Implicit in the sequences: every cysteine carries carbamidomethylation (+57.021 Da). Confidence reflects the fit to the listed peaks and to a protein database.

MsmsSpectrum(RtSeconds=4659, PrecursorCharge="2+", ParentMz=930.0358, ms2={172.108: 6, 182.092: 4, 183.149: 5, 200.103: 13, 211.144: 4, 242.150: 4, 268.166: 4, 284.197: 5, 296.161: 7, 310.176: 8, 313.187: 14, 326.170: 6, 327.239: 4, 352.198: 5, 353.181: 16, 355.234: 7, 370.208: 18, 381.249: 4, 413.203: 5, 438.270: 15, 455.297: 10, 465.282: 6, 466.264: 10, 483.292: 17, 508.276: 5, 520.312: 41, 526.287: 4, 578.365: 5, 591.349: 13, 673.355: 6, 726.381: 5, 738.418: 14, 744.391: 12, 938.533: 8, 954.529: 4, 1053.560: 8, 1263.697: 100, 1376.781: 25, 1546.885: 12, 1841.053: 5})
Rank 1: QAIGIIPIDSIFAPIYK, high, 99%
Chemical formula: C90H143N19O23; Calculated mass: 1858.0604 Da; Bonds covered: 11 of 16; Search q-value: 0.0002; Observed mass: 1858.057 Da; Termini: one end was not made by the enzyme; Residues the ladder does not order: Q1-A2, P7-I8, S10-I11, P14-I15, Y16-K17
Fragment ions: 172.108 (a(2)), 182.092 (b(2)-H2O), 183.149 (IP-CO internal), 200.103 (b(2)), 211.144 (IP internal), 242.150 (AIG internal), 284.197 (IGI internal), 296.161 (b(3)-NH3), 310.176 (y(2)), 313.187 (b(3)), 326.170 (PID internal), 352.198 (b(4)-H2O), 353.181 (b(4)-NH3), 355.234 (AIGI internal), 370.208 (b(4)), 381.249 (GIIP internal), 413.203 (PIDS internal), 455.297 (a(5)), 465.282 (b(5)-H2O), 466.264 (b(5)-NH3), 483.292 (b(5)), 520.312 (y(4)), 526.287 (PIDSI internal), 578.365 (b(6)-H2O), 591.349 (y(5)), 673.355 (PIDSIF internal), 738.418 (y(6)), 938.533 (y(8)), 1053.560 (y(9)), 1263.697 (y(11)), 1376.781 (y(12)), 1546.885 (y(14))

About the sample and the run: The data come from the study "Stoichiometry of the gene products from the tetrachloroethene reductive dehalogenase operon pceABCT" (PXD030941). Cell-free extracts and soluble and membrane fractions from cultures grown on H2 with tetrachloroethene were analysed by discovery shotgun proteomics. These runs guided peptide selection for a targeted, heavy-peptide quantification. Protein digestion was performed with trypsin. Measured on Orbitrap Exploris 480.